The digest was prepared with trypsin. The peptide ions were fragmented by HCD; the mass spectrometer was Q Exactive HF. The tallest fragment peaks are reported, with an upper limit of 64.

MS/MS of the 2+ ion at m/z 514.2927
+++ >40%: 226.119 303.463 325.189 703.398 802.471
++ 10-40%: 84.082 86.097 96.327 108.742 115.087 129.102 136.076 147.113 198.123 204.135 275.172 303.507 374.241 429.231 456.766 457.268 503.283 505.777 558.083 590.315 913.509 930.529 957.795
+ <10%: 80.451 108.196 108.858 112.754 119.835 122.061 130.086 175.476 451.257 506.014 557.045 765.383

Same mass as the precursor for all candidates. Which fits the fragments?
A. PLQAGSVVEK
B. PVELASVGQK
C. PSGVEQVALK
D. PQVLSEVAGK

Chosen: D (PQVLSEVAGK).

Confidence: 0.99
Fragment matches: 226.119 (b(2)) | 802.471 (y(8)) | 703.398 (y(7)) | 325.189 (b(3)) | 590.315 (y(6)) | 86.097 (Imm-L/I) | 275.172 (y(3)) | 204.135 (y(2)) | 129.102 (y(1)-18) | 198.123 (a(2)) | 374.241 (y(4)) | 930.529 (y(9)) | 503.283 (y(5)) | 505.777 (precursor-17^2) | 147.113 (y(1)) | 84.082 (Imm-K-17) | 913.509 (y(9)-17) | 456.766 (y(9)-18^2) | 130.086 (y(1)-17)